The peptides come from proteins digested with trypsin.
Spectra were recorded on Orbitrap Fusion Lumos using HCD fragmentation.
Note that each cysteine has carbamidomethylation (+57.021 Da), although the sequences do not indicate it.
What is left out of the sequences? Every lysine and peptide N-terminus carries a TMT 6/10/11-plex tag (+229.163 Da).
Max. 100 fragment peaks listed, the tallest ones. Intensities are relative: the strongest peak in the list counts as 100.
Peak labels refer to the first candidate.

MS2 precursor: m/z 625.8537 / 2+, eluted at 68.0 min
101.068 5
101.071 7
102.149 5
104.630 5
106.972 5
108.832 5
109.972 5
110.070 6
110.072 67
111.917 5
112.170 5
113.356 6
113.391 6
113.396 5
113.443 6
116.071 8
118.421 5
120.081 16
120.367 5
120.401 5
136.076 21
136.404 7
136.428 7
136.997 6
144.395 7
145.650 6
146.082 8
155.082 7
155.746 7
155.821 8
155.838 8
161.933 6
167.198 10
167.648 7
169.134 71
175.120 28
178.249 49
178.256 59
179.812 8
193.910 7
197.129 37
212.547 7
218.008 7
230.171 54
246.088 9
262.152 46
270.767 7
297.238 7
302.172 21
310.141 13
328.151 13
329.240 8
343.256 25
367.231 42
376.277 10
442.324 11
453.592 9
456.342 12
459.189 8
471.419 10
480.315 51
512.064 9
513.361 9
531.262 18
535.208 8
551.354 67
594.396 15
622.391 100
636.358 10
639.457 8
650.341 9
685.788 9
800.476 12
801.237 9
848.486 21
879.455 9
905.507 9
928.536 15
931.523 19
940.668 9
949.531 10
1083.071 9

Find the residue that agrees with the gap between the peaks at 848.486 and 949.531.
Measured gap 101.045 versus residue mass 101.048: a match to threonine (T).

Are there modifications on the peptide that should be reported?
No, there is none to report.

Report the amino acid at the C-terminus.
Serine, written S.

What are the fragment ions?
302.172 y3 +PVS
367.231 b1 +H
480.315 b2 +I
551.354 b3 +A
622.391 b4 +A
848.486 b6 +PE
949.531 b7 +T
931.523 b7-H2O
594.396 a4
310.141 int(PET-H2O)
328.151 int(PET)
110.072 imm(H)
230.171 intact tag

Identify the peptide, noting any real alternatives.
HIAAPETPVS
Probability: 98%
Alternatives: none close

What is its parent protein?
Beta-ketoacyl-[acyl-carrier-protein] synthase III (fabH, B8FRS6), residues 44 to 53.

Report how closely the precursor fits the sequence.
theoretical_mz=625.8507; error=+4.7 ppm.

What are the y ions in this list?
y3.